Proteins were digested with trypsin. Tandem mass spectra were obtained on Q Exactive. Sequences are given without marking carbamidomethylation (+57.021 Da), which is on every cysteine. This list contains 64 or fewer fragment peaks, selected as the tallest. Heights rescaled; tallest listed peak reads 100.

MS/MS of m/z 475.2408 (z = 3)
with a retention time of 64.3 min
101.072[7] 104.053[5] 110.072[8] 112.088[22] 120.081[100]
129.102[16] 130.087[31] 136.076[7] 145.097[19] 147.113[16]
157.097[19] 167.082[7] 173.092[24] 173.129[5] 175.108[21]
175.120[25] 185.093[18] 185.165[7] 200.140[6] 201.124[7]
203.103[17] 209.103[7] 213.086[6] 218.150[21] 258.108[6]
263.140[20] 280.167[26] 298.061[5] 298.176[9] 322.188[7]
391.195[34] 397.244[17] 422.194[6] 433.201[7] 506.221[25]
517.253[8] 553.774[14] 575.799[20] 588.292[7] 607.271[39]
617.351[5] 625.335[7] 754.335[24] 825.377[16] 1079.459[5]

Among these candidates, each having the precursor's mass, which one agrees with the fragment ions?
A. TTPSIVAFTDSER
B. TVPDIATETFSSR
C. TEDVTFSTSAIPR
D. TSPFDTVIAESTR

Selected: A, TTPSIVAFTDSER. Matched b and y ions: 7 for A, 3 for B, 1 for C and 2 for D.

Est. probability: 0.99
Explained peaks: 112.088: R-NH3 immonium; 120.081: F immonium; 173.129: int SI-CO; 175.108: a2; 175.120: y1; 185.093: b2-H2O; 201.124: int SI; 203.103: b2; 280.167: int PSI-H2O; 298.176: int PSI; 391.195: y3; 397.244: int PSIV; 506.221: y4; 553.774: y10-H2O++; 607.271: y5; 754.335: y6; 825.377: y7